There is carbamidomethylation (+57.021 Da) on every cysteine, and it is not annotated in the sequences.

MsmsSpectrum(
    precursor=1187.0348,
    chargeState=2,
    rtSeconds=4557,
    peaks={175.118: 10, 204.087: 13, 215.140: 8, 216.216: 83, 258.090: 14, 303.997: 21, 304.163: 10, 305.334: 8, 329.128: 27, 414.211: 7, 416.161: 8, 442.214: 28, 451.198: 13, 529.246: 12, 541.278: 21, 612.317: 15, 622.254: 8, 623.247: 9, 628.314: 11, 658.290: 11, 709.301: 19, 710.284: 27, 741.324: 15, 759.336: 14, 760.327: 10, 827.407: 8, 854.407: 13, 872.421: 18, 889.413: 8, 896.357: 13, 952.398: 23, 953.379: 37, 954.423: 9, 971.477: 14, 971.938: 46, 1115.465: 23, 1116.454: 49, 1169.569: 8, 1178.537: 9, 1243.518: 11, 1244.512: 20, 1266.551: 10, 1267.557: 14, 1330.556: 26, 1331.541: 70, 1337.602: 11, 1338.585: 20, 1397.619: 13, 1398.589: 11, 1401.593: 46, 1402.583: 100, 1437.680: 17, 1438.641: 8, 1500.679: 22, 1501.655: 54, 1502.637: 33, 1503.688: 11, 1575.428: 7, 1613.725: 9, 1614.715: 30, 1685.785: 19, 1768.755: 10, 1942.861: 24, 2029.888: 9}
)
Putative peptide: LTESPCALVASQYGWSGN(deam)M(ox)ER, 90%
Chemical formula: C100H153N27O36S2; Calculated mass: 2372.0413 Da; Precursor error: +5.8 ppm; Intensity explained: 57%; Bond coverage: 17 of 20; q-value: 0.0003; Species: Bos taurus; Residues the ladder does not order: L1-T2, P5-C6, G17-N18
Ion assignments:
ion	m/z
y1	175.118
b2	215.140
internal PC	258.090
y2	304.163
internal PCA	329.128
internal SPCA	416.161
internal PCAL	442.214
y3	451.198
internal PCALVA	612.317
y5	623.247
y6	710.284
b7-H2O	741.324
b7	759.336
b8-H2O	854.407
b8	872.421
y7	896.357
y8	953.379
b9	971.477
y17 2+	971.938
y9	1116.454
parent-NH3 2+	1178.537
y10	1244.512
y11	1331.541
y12-CH4SO	1338.585
y12	1402.583
y13	1501.655
y14	1614.715
y15	1685.785
y17	1942.861
y18	2029.888

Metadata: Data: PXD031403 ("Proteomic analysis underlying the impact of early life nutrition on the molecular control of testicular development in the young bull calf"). The sample comes from Bos taurus. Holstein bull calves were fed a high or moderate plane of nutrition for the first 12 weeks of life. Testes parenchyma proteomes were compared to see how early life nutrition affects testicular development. Conditions of this sample: material: testes parenchyma. The digest was prepared with trypsin. Fragment spectra were generated by HCD and measured on Q Exactive.